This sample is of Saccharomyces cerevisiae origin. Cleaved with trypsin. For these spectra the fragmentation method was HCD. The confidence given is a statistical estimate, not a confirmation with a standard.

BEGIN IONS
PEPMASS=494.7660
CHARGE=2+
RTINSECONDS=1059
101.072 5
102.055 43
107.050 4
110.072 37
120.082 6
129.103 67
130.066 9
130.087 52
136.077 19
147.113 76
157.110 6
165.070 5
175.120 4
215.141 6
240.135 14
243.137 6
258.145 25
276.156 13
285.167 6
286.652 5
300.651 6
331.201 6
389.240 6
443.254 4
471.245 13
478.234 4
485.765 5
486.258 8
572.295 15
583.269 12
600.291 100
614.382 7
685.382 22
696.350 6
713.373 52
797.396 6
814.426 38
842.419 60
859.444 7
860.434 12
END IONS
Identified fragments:
y1 +K: 147.11
y2 +E: 276.16
y3 +L: 389.24
b2 +RQ: 285.17
b3 +W: 471.25
b4 +E: 600.29
b4(2+): 300.65
b5 +L: 713.37
b6 +E: 842.42
y1-18: 129.10
y1-17: 130.09
y2-18: 258.15
y6-18: 814.43
b4-17: 583.27
b5-17: 696.35
a3: 443.25
a4: 572.30
a5: 685.38
precursor-18(2+): 485.77
precursor-17(2+): 486.26
int(EL-28): 215.14
int(EL): 243.14
Imm-Q: 101.07
Imm-E: 102.06
Shortlist:
#1 RQWELEK | 99%
Formula: C44H69N13O13 | Intensity explained: 81% | Backbone bonds with an ion: 5 of 6 | Measured neutral mass: 987.517 Da